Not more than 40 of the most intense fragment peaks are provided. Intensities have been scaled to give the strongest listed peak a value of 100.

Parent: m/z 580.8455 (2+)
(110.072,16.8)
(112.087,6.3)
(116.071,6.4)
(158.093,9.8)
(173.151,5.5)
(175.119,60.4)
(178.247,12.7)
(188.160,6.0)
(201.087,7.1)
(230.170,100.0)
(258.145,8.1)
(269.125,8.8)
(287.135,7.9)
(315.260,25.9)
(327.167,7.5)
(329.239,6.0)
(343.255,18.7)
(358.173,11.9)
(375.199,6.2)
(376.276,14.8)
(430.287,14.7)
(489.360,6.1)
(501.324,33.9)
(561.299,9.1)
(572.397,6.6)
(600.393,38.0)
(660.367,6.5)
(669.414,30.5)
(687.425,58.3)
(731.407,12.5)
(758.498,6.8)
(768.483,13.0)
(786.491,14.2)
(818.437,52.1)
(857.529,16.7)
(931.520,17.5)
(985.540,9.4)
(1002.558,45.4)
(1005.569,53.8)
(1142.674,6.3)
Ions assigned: 175.119 y1 +R, 375.199 y3 +AE, 561.299 y5 +SV, 660.367 y6 +V, 731.407 y7 +A, 818.437 y8 +S, 343.255 b1 +[TMT6plex]-I, 430.287 b2 +S, 501.324 b3 +A, 600.393 b4 +V, 687.425 b5 +S, 786.491 b6 +V, 857.529 b7 +A, 158.093 y1-NH3, 287.135 y2-NH3, 358.173 y3-NH3, 669.414 b5-H2O, 768.483 b6-H2O, 315.260 a1, 572.397 a4, 758.498 a6, 201.087 internal AE, 258.145 internal SAV, 112.087 R-NH3 immonium, 230.170 tag ion
Ranked matches:
* [TMT6plex]-ISAVSVAER | high, 99%
Mods: a TMT 6/10/11-plex tag on the N-terminus; Theoretical neutral mass: 1159.6764 Da; Precursor mass error: +0.1 ppm; Matched intensity: 72%; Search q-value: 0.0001; Protein's organism: Homo sapiens; Residues the ladder does not order: none

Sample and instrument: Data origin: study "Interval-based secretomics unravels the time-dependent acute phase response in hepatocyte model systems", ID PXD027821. The origin of the sample is Homo sapiens. Experimental condition: material: secretome (cell culture supernatant). Peptides were produced with trypsin as the protease. The peptides were measured on Q Exactive.